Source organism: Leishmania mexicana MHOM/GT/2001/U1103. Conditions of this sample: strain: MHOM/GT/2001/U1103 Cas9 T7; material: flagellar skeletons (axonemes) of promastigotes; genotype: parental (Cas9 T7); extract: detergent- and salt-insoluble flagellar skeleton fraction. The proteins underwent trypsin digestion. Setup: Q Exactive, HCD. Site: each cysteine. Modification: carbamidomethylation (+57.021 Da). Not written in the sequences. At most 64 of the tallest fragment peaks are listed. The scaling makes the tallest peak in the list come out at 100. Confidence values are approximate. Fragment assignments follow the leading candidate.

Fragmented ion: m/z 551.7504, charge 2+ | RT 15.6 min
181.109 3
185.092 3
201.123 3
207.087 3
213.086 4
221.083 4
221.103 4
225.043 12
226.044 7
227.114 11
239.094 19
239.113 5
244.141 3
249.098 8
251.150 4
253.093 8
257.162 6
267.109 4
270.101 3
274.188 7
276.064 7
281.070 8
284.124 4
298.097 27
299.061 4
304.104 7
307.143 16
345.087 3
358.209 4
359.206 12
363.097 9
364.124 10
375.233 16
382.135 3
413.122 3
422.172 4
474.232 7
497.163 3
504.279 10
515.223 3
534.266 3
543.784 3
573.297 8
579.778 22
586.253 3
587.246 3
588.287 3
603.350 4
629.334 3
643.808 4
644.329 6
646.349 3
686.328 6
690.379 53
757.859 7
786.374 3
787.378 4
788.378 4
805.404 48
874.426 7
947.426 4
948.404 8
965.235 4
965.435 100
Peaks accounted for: int TV (201.123), y2-NH3 (257.162), a2 (270.101), y2 (274.188), int CD (276.064), b2 (298.097), int CDS-H2O (345.087), y3-NH3 (358.209), int CDS (363.097), y3 (375.233), b3 (413.122), y4 (504.279), y5 (603.350), y6 (690.379), y7-NH3 (788.378), y7 (805.404), y8-H2O (947.426), y8-NH3 (948.404), y8 (965.435)
Proposed sequence: HCDSVETVR
Confidence: confident
Precursor error: -1.0 ppm
Matched intensity: 54%
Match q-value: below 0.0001
Protein: ATP-dependent RNA helicase (LMXM_30_0250, E9B1H5)
Protein positions: 634-642
Protein's organism: Leishmania mexicana
Residues the ladder does not order: V8-R9